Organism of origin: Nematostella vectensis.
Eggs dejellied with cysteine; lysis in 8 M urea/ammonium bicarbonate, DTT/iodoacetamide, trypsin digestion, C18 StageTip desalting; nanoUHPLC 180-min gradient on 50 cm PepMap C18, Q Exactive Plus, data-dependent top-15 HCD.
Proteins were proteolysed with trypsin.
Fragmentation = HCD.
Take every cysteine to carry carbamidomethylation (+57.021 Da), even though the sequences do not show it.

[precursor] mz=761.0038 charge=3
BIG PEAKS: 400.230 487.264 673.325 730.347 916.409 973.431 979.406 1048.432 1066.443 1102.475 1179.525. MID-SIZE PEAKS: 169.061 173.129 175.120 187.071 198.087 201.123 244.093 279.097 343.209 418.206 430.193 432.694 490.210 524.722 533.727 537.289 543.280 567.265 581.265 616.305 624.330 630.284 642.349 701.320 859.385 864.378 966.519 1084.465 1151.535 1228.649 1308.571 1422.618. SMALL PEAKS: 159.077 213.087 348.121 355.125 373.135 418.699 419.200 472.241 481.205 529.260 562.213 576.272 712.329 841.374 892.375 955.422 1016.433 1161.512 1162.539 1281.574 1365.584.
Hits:
* SSSRPDAYDSIEGGEGGESGPAR - almost certain
Modifications: none
Theoretical neutral mass: 2279.9891 Da
Bonds covered: 17 of 22
Taxon: Nematostella vectensis
Order not shown by the fragments: S1-R4, P5-D6, P21-A22
Fragment assignments: 159.077 [internal DA-CO]; 173.129 [internal SI-CO]; 175.120 [y1]; 187.071 [internal DA]; 201.123 [internal SI]; 213.087 [internal PD]; 244.093 [b3-H2O]; 279.097 [internal YD]; 343.209 [y3]; 373.135 [internal EGGE]; 400.230 [y4]; 418.206 [b4]; 430.193 [y9^2]; 432.694 [b8^2]; 481.205 [b9-H2O^2]; 487.264 [y5]; 490.210 [b9^2]; 524.722 [b10-H2O^2]; 533.727 [b10^2]; 562.213 [internal PDAYD]; 581.265 [b11-H2O^2]; 616.305 [y6]; 630.284 [b6]; 673.325 [y7]; 701.320 [b7]; 712.329 [y8-H2O]; 730.347 [y8]; 841.374 [y9-H2O]; 859.385 [y9]; 864.378 [b8]; 916.409 [y10]; 955.422 [y11-H2O]; 973.431 [y11]; 979.406 [b9]; 1048.432 [b10-H2O]; 1066.443 [b10]; 1084.465 [y12-H2O]; 1102.475 [y12]; 1151.535 [a11]; 1161.512 [b11-H2O]; 1179.525 [b11]; 1308.571 [b12]; 1365.584 [b13]; 1422.618 [b14]